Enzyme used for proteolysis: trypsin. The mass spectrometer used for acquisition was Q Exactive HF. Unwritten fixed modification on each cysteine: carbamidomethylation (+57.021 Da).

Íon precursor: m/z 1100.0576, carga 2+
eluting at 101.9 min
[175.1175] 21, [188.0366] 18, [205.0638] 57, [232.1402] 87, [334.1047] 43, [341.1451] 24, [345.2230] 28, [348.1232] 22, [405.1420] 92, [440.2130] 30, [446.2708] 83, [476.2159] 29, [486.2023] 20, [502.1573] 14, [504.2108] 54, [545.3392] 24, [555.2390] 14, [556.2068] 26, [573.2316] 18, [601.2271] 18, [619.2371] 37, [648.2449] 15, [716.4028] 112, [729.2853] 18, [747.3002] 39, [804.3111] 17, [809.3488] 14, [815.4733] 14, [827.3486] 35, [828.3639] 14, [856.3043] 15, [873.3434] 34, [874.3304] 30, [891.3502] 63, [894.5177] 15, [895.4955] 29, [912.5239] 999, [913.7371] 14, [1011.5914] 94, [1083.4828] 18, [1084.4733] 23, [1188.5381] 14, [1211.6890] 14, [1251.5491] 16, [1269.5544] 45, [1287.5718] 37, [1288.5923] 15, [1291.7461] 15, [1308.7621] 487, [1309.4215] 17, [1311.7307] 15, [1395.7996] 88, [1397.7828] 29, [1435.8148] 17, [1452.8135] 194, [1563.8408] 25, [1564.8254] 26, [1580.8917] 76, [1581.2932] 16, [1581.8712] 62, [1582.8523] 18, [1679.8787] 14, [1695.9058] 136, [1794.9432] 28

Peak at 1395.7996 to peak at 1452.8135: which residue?
The step is 57.0139; glycine (G) has residue mass 57.0215 and matches it.

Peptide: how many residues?
Residue count: 22.

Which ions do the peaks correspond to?
- 175.1175: y1 +R
- 232.1402: y2 +G
- 345.2230: y3 +L
- 446.2708: y4 +T
- 545.3392: y5 +V
- 716.4028: y7 +GN
- 815.4733: y8 +V
- 912.5239: y9 +P
- 1011.5914: y10 +V
- 1308.7621: y13 +PIS
- 1395.7996: y14 +S
- 1452.8135: y15 +G
- 1695.9058: y17 +DQ
- 205.0638: b2 +GM(+15.99)
- 334.1047: b3 +E
- 405.1420: b4 +A
- 504.2108: b5 +V
- 619.2371: b6 +D
- 747.3002: b7 +Q
- 804.3111: b8 +G
- 891.3502: b9 +S
- 1287.5718: b13
- 894.5177: y9-H2O
- 895.4955: y9-NH3
- 1291.7461: y13-NH3
- 1563.8408: y16-NH3
- 341.1451: b4-CH4SO
- 440.2130: b5-CH4SO
- 486.2023: b5-H2O
- 555.2390: b6-CH4SO
- 601.2271: b6-H2O
- 729.2853: b7-H2O
- 827.3486: b9-CH4SO
- 873.3434: b9-H2O
- 874.3304: b9-NH3
- 1083.4828: b11-H2O
- 476.2159: a5
- 348.1232: internal M(+15.99)EA

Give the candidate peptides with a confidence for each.
* GM(+15.99)EAVDQGSPISVPVGNVTLGR (confidence 0.99)

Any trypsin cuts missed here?
No missed sites.

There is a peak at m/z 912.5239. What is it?
Peak at m/z 912.5239, assigned y9: the last 9 residues (PVGNVTLGR), charge 1+.

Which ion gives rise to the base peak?
m/z 912.5239, ion y9, the last 9 residues (PVGNVTLGR), charge 1+.

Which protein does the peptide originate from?
ATP synthase subunit beta (atpD, A0ABM5M1Y4), residues 73 to 94.